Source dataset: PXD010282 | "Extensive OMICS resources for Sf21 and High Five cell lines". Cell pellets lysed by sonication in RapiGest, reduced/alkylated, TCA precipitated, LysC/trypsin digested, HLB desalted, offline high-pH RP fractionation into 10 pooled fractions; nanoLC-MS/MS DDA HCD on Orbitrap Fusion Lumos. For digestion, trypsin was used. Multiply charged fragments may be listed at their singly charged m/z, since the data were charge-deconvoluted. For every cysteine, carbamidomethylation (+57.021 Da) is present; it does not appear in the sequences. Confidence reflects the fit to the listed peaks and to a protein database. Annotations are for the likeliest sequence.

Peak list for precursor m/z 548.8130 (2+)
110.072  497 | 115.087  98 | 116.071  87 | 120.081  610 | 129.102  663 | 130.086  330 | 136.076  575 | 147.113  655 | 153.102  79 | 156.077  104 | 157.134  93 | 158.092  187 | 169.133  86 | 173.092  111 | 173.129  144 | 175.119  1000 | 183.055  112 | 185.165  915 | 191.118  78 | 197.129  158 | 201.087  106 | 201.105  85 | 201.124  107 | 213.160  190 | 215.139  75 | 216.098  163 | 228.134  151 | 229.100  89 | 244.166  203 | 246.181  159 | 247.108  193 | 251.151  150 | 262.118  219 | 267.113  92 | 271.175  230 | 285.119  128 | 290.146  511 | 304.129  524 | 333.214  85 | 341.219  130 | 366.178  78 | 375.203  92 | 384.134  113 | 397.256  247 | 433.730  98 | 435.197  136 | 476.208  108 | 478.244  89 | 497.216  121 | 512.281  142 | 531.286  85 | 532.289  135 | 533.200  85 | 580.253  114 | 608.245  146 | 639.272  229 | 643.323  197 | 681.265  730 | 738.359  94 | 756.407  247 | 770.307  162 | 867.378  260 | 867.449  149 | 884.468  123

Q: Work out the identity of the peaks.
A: 147.113 y1, 397.256 y3, 512.281 y4, 643.323 y5, 756.407 y6, 884.468 y7, 213.160 b2, 341.219 b3, 129.102 y1-H2O, 130.086 y1-NH3, 433.730 y7-H2O^2+, 185.165 a2, 366.178 internal DHL, 384.134 internal MDH, 497.216 internal LMDH, 110.072 imm H

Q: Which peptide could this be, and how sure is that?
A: LVQLMDHLK
Confidence: 0.99